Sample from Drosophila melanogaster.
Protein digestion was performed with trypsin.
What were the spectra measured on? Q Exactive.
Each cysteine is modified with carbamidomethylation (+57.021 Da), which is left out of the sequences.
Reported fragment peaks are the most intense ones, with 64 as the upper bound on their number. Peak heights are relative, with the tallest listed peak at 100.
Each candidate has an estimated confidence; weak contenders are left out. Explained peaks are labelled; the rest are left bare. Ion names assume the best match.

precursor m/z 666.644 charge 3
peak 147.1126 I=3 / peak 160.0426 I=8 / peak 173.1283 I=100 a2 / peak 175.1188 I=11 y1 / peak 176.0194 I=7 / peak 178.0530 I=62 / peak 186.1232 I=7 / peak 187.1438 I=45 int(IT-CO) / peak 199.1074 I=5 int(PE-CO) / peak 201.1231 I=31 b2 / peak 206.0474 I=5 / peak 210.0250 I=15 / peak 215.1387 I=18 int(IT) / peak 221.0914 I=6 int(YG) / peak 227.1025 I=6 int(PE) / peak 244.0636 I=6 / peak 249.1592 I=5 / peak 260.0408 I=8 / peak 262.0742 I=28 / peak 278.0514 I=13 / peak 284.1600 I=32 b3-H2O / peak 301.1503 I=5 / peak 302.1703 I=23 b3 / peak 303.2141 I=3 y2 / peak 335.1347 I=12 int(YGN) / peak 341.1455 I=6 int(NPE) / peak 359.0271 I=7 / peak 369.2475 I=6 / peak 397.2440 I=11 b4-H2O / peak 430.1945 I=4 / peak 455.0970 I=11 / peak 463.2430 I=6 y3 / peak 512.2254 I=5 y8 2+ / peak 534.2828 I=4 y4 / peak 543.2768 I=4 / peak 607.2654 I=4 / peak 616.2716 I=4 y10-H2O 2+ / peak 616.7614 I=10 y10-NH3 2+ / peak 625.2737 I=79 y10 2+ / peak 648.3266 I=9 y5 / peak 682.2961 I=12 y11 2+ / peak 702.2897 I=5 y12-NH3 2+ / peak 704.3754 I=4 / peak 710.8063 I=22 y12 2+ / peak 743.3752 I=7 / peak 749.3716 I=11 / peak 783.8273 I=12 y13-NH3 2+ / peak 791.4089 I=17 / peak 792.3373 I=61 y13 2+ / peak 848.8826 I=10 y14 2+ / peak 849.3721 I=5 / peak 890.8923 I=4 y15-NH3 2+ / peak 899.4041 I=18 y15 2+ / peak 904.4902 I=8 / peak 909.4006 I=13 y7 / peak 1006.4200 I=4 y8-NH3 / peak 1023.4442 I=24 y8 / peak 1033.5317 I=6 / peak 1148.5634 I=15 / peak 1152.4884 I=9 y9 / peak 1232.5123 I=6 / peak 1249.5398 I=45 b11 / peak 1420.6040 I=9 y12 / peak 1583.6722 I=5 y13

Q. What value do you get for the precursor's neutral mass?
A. Neutral mass = 3 × (m/z − 1.00728) = 1996.910 Da.

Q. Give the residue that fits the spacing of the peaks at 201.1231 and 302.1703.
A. Between the peaks lies a gap of 101.0472, matching threonine (T), for which the residue mass is 101.0477.

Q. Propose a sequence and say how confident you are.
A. SITIYGNPENCTNACKR
Reliability: high

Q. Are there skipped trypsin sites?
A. Number missed: 1, directly after K16.